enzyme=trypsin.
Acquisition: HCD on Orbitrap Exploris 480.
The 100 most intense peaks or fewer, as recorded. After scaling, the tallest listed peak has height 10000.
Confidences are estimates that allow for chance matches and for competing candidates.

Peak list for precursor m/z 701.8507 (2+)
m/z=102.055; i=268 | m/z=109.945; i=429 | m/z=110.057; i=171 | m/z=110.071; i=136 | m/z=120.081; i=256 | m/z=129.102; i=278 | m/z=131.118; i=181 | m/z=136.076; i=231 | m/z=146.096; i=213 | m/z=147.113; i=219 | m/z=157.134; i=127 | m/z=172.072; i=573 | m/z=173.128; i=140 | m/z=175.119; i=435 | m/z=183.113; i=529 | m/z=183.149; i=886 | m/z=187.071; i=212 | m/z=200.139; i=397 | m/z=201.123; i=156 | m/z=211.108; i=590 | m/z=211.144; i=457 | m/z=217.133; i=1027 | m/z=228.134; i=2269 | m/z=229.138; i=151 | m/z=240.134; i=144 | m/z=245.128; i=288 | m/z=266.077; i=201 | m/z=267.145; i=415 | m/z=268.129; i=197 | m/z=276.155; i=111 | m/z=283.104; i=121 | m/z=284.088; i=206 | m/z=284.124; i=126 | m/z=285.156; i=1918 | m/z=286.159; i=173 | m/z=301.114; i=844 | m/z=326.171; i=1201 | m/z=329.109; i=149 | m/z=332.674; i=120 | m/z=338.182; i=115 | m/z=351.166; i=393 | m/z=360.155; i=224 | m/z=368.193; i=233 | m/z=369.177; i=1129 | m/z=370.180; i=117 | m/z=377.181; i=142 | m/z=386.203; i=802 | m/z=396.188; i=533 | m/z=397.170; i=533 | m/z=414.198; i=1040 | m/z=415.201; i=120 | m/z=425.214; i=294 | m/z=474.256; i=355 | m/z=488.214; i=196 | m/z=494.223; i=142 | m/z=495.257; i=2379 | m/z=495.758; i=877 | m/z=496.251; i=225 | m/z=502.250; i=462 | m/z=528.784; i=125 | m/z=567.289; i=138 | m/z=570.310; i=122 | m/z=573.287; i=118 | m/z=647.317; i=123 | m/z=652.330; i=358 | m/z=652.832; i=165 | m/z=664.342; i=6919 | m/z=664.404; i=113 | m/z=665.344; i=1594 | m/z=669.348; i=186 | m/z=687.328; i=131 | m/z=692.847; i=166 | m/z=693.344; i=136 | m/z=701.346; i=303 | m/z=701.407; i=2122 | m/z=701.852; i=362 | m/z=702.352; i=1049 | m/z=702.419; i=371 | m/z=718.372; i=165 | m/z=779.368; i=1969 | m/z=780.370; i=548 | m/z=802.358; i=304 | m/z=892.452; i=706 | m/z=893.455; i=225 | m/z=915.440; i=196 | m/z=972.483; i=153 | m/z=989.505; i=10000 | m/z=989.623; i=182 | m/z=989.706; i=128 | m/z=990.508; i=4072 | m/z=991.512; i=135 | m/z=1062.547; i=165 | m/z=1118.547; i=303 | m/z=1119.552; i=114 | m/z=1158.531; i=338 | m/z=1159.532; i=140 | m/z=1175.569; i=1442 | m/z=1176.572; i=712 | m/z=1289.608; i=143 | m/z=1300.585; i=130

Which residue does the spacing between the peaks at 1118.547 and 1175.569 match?
The residue matching the gap of 57.022 is glycine (G), residue mass 57.021.

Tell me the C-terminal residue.
R (arginine).

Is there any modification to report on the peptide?
Nope.

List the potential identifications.
LNGEPIDPAASYR
Probability correct: 0.99

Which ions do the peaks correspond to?
175.119: y1+; 338.182: y2+; 425.214: y3+; 496.251: y4+; 567.289: y5+; 664.342: y6+; 332.674: y6++; 779.368: y7+; 892.452: y8+; 989.505: y9+; 495.257: y9++; 1118.547: y10+; 1175.569: y11+; 1289.608: y12+; 228.134: b2+; 285.156: b3+; 414.198: b4+; 647.317: y6-NH3+; 972.483: y9-NH3+; 211.108: b2-NH3+; 267.145: b3-H2O+; 268.129: b3-NH3+; 396.188: b4-H2O+; 397.170: b4-NH3+; 494.223: b5-NH3+; 200.139: a2+; 386.203: a4+; 692.847: prec-H2O++; 701.852: prec++; 172.072: int NG; 183.149: int PI-CO; 187.071: int GE; 211.144: int PI; 240.134: int PAA; 283.104: int NGE-H2O; 284.124: int GEP; 301.114: int NGE; 326.171: int PID; 102.055: imm E; 136.076: imm Y; 229.138: b2+ iso1; 286.159: b3+ iso1; 415.201: b4+ iso1; 495.758: y9++ iso1; 665.344: y6+ iso1; 693.344: prec-H2O++ iso1; 780.370: y7+ iso1; 893.455: y8+ iso1; 990.508: y9+ iso1; 991.512: y9+ iso2; 1119.552: y10+ iso1; 1176.572: y11+ iso1

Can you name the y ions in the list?
y1, y2, y3, y4, y5, y6, y7, y8, y9, y10, y11 and y12.

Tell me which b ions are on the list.
b2, b3 and b4.